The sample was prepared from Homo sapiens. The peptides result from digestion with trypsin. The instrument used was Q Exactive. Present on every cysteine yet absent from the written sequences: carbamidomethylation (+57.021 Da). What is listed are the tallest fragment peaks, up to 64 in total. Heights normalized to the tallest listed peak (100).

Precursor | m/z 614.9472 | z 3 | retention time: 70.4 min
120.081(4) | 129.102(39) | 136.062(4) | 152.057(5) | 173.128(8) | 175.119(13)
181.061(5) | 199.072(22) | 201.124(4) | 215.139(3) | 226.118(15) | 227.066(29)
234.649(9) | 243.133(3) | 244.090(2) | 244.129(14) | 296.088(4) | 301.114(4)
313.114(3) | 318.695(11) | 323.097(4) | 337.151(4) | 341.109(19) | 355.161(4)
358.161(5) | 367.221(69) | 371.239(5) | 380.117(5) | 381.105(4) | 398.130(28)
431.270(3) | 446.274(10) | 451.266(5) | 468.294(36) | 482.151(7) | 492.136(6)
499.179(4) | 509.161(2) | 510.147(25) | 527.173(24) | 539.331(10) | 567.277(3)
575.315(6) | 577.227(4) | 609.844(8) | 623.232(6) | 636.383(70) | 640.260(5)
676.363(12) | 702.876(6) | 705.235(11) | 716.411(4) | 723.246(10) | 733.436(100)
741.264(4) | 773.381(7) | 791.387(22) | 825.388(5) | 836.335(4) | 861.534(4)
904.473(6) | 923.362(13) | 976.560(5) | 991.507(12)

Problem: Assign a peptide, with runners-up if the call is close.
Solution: (ac)-S(ph)DNGELEDKPPAPPVR
Estimated confidence: very high

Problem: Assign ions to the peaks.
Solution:
mz,ion
175.119,y1
371.239,y3
468.294,y4
234.649,y4²⁺
539.331,y5
636.383,y6
318.695,y6²⁺
733.436,y7
367.221,y7²⁺
861.534,y8
431.270,y8²⁺
976.560,y9
609.844,y11²⁺
702.876,y13²⁺
451.266,y4-NH3
716.411,y7-NH3
227.066,b2-H3PO4
341.109,b3-H3PO4
398.130,b4-H3PO4
527.173,b5-H3PO4
640.260,b6-H3PO4
215.139,internal EL-CO
243.133,internal EL
244.129,internal DK
301.114,internal NGE
358.161,internal LED

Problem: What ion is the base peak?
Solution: m/z 733.436 is assigned as y7, that is, the last 7 residues (PPAPPVR), charge 1+.

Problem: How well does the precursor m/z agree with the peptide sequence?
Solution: The computed m/z is 614.9472; the error is therefore +0.1 ppm.

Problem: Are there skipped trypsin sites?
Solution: Missed sites: 0.